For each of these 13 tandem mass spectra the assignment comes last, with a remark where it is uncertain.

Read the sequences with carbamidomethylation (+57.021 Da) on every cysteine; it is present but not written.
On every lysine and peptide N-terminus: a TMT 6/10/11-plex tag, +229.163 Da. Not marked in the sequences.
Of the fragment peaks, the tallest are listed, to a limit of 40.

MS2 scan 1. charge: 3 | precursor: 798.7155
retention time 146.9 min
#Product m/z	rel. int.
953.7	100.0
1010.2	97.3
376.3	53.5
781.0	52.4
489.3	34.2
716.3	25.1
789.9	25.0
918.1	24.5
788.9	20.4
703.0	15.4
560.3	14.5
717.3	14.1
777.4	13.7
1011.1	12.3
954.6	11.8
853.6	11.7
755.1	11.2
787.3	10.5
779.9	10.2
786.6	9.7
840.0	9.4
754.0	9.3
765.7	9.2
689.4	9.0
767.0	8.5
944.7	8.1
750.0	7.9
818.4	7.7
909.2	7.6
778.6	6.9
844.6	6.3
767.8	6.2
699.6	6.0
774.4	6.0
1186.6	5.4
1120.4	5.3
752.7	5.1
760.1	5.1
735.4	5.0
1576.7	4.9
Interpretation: NEN(+0.98)GAPEDEENFEEAIK, more likely than not or N(+0.98)ENGAPEDEENFEEAIK, less likely
Fragment annotation for the leading candidate:
376.3  y1
489.3  y2
560.3  y3
689.4  y4
716.3  b5
717.3  b5 isotope
779.9  b12-H2O++
788.9  b12++
818.4  y5
840.0  y12++
853.6  b13++
918.1  b14++
953.7  b15++
1010.2  b16++
1186.6  b9
1576.7  b12

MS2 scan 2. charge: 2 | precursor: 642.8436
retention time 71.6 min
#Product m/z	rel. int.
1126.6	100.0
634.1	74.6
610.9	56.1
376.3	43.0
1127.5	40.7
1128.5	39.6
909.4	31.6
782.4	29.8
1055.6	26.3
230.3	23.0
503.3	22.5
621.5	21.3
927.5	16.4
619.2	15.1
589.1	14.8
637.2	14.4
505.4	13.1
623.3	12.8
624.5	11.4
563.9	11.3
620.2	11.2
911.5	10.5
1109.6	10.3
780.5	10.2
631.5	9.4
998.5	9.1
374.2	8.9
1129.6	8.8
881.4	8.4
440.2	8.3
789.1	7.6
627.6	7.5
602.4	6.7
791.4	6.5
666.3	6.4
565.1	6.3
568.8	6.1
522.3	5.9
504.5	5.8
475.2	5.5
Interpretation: GSEYNEK, almost certain
Fragment annotation:
374.2  b2
376.3  y1
475.2  a3
503.3  b3
505.4  y2
602.4  y3-NH3
619.2  y3
634.1  p-H2O++
666.3  b4
780.5  b5
782.4  y4
881.4  a6
909.4  b6
911.5  y5
998.5  y6

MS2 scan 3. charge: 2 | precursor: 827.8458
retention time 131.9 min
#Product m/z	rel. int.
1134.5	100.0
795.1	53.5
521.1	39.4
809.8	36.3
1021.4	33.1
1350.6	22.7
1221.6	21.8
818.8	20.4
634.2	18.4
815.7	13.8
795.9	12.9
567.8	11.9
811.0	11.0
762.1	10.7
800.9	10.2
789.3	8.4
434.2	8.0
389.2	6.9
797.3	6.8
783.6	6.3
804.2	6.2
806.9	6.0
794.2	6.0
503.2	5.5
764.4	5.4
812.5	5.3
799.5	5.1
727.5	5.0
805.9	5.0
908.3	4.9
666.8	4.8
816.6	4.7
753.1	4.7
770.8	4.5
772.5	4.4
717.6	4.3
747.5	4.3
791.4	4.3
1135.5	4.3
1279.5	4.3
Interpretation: CEDCGGLLSEGDN, almost certain
Fragment annotation:
434.2  y4
503.2  y5-H2O
521.1  y5
634.2  b3 or y6
747.5  y7
794.2  b4
804.2  y8
818.8  p-H2O++
908.3  b6
1021.4  y10
1134.5  b8
1135.5  b8 isotope
1221.6  b9
1350.6  b10

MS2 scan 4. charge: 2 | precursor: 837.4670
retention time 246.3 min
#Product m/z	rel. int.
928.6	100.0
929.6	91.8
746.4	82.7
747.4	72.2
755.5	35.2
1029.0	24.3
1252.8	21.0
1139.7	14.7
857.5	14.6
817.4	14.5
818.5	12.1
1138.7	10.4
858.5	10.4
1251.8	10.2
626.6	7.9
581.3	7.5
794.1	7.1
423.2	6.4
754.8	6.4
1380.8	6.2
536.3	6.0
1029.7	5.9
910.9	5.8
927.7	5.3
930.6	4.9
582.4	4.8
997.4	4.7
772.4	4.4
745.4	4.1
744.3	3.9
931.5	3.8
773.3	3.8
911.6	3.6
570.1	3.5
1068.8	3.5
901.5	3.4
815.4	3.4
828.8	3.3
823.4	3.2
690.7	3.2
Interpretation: DLGTQLAPIIQEF, highly likely
Fragment annotation:
423.2  y3
536.3  y4
744.3  b5
746.4  y6
817.4  y7
857.5  b6
858.5  b6 isotope
911.6  b7-NH3
928.6  b7
1138.7  b9
1251.8  b10

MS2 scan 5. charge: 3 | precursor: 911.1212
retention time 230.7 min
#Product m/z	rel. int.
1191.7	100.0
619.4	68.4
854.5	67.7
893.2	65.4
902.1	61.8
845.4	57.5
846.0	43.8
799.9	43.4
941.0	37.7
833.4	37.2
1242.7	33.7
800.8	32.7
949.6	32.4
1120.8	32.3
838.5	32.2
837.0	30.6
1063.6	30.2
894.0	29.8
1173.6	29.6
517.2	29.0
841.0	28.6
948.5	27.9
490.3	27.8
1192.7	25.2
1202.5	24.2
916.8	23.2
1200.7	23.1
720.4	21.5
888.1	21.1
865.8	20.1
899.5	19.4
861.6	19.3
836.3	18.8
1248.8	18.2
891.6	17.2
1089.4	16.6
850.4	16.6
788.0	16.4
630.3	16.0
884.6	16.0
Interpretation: DGDVDPEWVENLNSVLDDNK, more likely than not
Fragment annotation:
490.3  y2
517.2  b3
720.4  y4
799.9  b12++
833.4  y5
888.1  y13++
891.6  b14-H2O++
941.0  b15-H2O++
1242.7  b9

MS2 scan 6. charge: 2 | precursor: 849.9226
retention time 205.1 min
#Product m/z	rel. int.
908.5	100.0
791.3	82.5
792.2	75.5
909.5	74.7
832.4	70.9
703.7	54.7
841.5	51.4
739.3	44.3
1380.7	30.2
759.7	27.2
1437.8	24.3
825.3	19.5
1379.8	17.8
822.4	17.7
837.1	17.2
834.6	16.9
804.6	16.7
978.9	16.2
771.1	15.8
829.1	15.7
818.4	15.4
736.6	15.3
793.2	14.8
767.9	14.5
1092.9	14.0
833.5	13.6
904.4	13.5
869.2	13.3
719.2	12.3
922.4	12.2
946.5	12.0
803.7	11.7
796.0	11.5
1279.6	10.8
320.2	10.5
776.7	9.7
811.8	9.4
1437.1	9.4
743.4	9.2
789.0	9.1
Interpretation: VSEYSLPSDATGPF, about even
Fragment annotation:
320.2  y3
791.3  y8
904.4  y9
908.5  b6
909.5  b6 isotope
1379.8  b11

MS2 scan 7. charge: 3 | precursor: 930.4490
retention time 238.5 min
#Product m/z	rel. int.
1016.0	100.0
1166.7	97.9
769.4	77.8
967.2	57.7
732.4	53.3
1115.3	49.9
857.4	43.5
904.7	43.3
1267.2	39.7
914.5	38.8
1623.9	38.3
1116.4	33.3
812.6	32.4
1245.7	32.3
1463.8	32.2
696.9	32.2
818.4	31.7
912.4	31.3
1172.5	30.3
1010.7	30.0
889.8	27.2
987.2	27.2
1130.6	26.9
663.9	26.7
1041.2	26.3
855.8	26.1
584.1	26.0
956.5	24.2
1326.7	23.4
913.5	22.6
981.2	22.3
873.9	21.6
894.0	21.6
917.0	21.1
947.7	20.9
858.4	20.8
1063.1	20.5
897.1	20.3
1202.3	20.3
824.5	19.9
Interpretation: YNVYPTYDFACPIVDSIEGVTH, highly likely
Fragment annotation:
584.1  y11++
663.9  y12++
769.4  b4
812.6  b11++
857.4  y8
858.4  y8 isotope
912.4  y16++
956.5  y9
967.2  b14++
1130.6  b7
1166.7  y11
1245.7  b8
1267.2  b20++
1326.7  y12
1463.8  b10
1623.9  b11

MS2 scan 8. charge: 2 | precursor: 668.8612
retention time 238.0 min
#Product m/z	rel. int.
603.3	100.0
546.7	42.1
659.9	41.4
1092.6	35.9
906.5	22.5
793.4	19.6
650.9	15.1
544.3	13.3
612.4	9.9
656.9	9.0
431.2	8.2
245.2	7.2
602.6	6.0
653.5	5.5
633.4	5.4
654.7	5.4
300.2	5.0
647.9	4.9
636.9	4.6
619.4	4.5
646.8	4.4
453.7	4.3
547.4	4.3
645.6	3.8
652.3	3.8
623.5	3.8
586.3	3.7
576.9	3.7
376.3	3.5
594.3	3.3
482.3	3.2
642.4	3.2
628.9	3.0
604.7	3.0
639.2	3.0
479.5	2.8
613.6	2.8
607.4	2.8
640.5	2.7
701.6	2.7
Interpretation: YDEGVIGELL, more likely than not
Fragment annotation:
245.2  y2
431.2  y4
544.3  y5
619.4  b3-H2O
659.9  p-H2O++
793.4  b5
906.5  b6
1092.6  b8

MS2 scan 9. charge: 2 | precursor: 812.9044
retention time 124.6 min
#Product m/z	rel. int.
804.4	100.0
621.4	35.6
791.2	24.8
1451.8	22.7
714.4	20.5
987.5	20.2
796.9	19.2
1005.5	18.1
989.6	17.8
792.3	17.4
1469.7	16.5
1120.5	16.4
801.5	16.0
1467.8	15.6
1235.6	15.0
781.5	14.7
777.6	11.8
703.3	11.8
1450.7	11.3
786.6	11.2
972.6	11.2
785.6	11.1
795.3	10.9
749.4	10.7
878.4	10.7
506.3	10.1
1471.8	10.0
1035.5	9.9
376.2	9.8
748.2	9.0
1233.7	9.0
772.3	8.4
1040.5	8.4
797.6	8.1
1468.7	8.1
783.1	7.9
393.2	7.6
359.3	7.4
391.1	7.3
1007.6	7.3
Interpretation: GTSVESIMATEDR, about even
Fragment annotation:
703.3  b5
772.3  b6-H2O
1450.7  b12

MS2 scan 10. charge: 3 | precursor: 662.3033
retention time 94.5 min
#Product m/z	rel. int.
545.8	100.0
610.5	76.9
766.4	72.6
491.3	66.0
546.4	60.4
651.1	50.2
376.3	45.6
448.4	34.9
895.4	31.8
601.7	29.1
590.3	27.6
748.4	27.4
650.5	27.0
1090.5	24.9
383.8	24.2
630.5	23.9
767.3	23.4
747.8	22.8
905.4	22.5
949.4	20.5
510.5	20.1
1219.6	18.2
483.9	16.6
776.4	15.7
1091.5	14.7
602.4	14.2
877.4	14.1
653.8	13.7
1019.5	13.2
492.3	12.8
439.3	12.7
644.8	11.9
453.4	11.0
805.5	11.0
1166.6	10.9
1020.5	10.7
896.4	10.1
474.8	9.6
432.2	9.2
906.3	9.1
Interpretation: TCVADENAEN(+0.98)CDK, almost certain
Fragment annotation:
376.3  y1
383.8  y4++
448.4  y5++
453.4  b6++
474.8  y6-H2O++
483.9  y6++
491.3  y2
492.3  y2 isotope
510.5  b7++
545.8  b8++
590.3  b3
610.5  b9++
651.1  y3
653.8  y9-H2O++
747.8  b11++ or y11++
766.4  y4
767.3  y4 isotope
776.4  b5
805.5  b12++
877.4  y5-H2O
895.4  y5
896.4  y5 isotope
905.4  b6
906.3  b6 isotope
1019.5  b7
1020.5  b7 isotope
1090.5  b8
1091.5  b8 isotope
1219.6  b9

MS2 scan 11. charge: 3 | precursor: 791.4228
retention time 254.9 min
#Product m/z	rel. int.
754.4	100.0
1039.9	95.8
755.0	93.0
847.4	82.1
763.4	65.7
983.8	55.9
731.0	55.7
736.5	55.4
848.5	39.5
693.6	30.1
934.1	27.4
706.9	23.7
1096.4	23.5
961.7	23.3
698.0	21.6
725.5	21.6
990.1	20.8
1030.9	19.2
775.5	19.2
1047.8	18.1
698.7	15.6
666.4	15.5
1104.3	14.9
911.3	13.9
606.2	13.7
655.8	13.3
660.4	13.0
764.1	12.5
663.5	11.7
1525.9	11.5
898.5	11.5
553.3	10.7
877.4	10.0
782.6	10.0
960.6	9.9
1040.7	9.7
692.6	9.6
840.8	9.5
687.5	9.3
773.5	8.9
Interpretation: GVYIIGSSGFDSIPADLGVLY, about even
Fragment annotation:
606.2  b10++
663.5  b11++
698.0  b12-H2O++
706.9  b12++
754.4  b13-H2O++
763.4  b13++
775.5  b5
847.4  y8
848.5  y8 isotope
960.6  y9
961.7  b17++
990.1  b18++
1039.9  b19++
1047.8  y10
1096.4  b20++
1525.9  b13

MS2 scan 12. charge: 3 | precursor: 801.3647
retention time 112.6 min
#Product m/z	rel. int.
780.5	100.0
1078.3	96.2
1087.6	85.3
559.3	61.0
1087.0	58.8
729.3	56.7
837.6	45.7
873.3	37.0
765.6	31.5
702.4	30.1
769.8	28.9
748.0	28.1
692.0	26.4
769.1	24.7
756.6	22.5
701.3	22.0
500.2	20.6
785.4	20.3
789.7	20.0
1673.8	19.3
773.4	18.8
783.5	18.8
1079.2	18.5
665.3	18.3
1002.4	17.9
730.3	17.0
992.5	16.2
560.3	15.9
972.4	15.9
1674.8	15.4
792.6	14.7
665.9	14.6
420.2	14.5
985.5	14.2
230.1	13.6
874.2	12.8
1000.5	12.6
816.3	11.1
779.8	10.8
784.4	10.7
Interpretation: SLEPESQQNSAEGSPSEGEPN, highly likely
Fragment annotation:
230.1  y2
559.3  b3
560.3  b3 isotope
665.3  b10++
692.0  b11-H2O++
701.3  b11++
729.3  y7
730.3  y7 isotope
756.6  b12-H2O++
765.6  b12++
785.4  b5
816.3  y8
837.6  b14++
873.3  y9
874.2  y9 isotope
972.4  a7
1000.5  b7
1002.4  y10
1078.3  b19-H2O++
1087.0  b19++
1673.8  b14
1674.8  b14 isotope

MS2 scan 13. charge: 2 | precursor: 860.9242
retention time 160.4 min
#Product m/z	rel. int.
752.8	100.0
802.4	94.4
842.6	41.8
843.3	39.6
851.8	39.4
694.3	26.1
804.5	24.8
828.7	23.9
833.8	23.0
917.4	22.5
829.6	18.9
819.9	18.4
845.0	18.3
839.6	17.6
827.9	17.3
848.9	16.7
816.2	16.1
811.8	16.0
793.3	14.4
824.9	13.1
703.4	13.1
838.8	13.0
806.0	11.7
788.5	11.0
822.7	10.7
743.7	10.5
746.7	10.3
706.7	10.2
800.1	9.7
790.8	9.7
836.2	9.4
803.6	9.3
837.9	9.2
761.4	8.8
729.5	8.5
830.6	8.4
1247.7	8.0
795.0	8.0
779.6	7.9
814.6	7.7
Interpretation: SQDDEIGDGTTGVVV, about even
Fragment annotation:
804.5  y9 or b5
851.8  p-H2O++
917.4  b6 or y10
1247.7  b10

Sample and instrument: The sample originates from Rattus norvegicus. Sample conditions: strain: Han Wistar (RjHan:WI); time: 12 weeks on diet; diet: CDAA and CSAA animals mixed in one TMT plex. The digestion used trypsin. Which instrument and fragmentation? Orbitrap Fusion Lumos and CID. MS2 resolution: low (0.5 m/z tolerance).